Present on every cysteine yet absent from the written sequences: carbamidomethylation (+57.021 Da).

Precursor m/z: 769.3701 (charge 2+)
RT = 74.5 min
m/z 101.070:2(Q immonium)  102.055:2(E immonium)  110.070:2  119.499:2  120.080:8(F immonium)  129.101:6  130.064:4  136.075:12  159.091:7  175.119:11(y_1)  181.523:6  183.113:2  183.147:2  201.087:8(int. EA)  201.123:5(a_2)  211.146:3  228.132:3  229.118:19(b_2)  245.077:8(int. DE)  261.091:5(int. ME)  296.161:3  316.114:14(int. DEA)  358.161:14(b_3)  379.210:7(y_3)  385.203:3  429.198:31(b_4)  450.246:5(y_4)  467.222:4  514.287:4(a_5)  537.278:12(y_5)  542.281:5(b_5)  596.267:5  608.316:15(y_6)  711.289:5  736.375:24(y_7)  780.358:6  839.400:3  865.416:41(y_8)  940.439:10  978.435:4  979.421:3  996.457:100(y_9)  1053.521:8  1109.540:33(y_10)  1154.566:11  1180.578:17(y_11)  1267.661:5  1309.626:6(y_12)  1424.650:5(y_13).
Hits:
  LDEAIMEQASAGFR | 0.99
PTMs: none
Calculated monoisotopic mass: 1536.7242 Da
Protein match: Transmembrane protein (TGME49_289380, S8F388)
Protein positions: 874-887
Protein's organism: Toxoplasma gondii
Observed mass: 1536.726 Da
Stretches of unproven order: G12-F13

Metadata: The sample analysed here came from Toxoplasma gondii ME49. Conditions of this sample: strain: ME49; extract: in-gel tryptic digest. Protein digestion was performed with trypsin. Instrument for these spectra: Orbitrap Eclipse.